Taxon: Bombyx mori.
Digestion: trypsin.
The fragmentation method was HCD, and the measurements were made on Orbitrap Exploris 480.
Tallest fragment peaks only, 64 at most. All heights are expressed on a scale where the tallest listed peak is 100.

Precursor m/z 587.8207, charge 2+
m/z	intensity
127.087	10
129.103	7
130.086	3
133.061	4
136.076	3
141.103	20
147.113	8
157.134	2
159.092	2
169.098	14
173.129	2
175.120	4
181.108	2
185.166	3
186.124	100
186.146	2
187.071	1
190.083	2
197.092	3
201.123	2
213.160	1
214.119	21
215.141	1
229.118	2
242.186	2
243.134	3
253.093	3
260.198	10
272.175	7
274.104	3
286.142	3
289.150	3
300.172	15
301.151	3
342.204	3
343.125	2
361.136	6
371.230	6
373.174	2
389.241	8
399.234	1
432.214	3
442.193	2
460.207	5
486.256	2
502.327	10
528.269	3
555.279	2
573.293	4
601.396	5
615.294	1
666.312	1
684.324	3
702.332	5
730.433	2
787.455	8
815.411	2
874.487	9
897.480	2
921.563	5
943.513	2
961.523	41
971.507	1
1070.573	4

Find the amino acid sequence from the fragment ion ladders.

The precursor has m/z 587.8207 and charge 2+, which gives a neutral mass of 1173.627 Da.

Reading the y ions from the C-terminus, with water plus a proton (19.018) as the start:
y1 147.113: +128.095 = K
y2 260.198: +113.085 = L/I
y3 389.241: +129.043 = E
y4 502.327: +113.086 = L/I
y5 601.396: +99.069 = V
y6 730.433: +129.037 = E
y7 787.455: +57.022 = G
y8 874.487: +87.032 = S
y9 961.523: +87.036 = S
From the end of the y ladder to the whole peptide (MH+): 213.11 = maybe G + R, or N + V; order not shown

The b series goes from the N-terminus, and its starting value is a proton (1.007):
b2 214.119: +213.112 = maybe G + R, or N + V; order not shown
b3 301.151: +87.032 = S

Result: [213.112 Da]SSGEVLELK, incomplete where a mass is shown. Each L may be isoleucine.

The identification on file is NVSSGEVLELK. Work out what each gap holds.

213.112: NV, 213.111 by calculation
The peptide's calculated mass is 1173.624 Da.

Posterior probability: 0.99
Fragment matches: 129.103 = y1-H2O | 130.086 = y1-NH3 | 147.113 = y1 | 185.166 = internal VL-CO | 186.124 = a2 | 187.071 = internal GE | 197.092 = b2-NH3 | 201.123 = internal EV-CO | 213.160 = internal VL | 214.119 = b2 | 215.141 = internal LE-CO | 229.118 = internal EV | 242.186 = y2-H2O | 243.134 = internal LE | 260.198 = y2 | 274.104 = internal SGE | 286.142 = internal GEV | 301.151 = b3 | 342.204 = internal EVL | 361.136 = internal SSGE | 371.230 = y3-H2O | 373.174 = internal SGEV | 389.241 = y3 | 502.327 = y4 | 601.396 = y5 | 730.433 = y6 | 787.455 = y7 | 874.487 = y8 | 943.513 = y9-H2O | 961.523 = y9